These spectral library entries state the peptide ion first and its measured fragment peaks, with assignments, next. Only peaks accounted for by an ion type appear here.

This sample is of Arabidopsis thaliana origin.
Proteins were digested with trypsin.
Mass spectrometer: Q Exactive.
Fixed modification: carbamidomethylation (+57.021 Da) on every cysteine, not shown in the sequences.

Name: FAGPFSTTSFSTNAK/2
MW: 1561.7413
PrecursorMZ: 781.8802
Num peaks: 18
389.180 8 int. GPFS
433.246 14 y4
502.248 4 b5-H2O
520.274 30 y5
635.307 13 y12-H2O(2+)
644.316 41 y12(2+)
663.817 11 y13-H2O(2+)
667.343 21 y6
672.828 14 y13(2+)
754.371 51 y7
837.412 6 y8-H2O
855.424 80 y8
938.454 11 y9-H2O
956.471 100 y9
1172.554 9 y11-H2O
1190.572 90 y11
1287.625 36 y12
1344.648 64 y13
Chance of being right: 99%

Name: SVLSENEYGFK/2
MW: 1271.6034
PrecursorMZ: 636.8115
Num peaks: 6
514.268 18 y4
643.311 6 y5
757.357 19 y6
886.396 23 y7
973.429 100 y8
1086.514 86 y9
Chance of being right: 99%

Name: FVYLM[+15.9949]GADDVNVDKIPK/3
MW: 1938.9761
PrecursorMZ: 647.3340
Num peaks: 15
410.211 24 b3
635.838 38 y12(2+)
677.358 43 y13-CH4SO(2+)
699.441 10 y6
709.352 85 y13(2+)
765.899 45 y14(2+)
796.464 11 y7-NH3
813.487 41 y7
815.429 31 y15-CH4SO(2+)
847.429 65 y15(2+)
912.565 17 y8
1142.609 53 y10
1213.649 18 y11
1270.667 100 y12
1417.711 28 y13
Chance of being right: 99%

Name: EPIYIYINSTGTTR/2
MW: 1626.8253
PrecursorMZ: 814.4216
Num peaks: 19
485.248 13 b4-H2O
503.249 6 b4
535.288 2 y5
588.338 2 a5
598.325 6 b5-H2O
616.328 2 b5
622.316 5 y6
650.359 1 int. PIYIY
719.336 3 y7-NH3
736.362 22 y7
761.380 1 b6-H2O
779.391 3 b6
832.422 1 y8-NH3
849.446 31 y8
995.479 6 y9-NH3
1012.508 100 y9
1125.594 53 y10
1288.657 55 y11
1401.746 14 y12
Chance of being right: 99%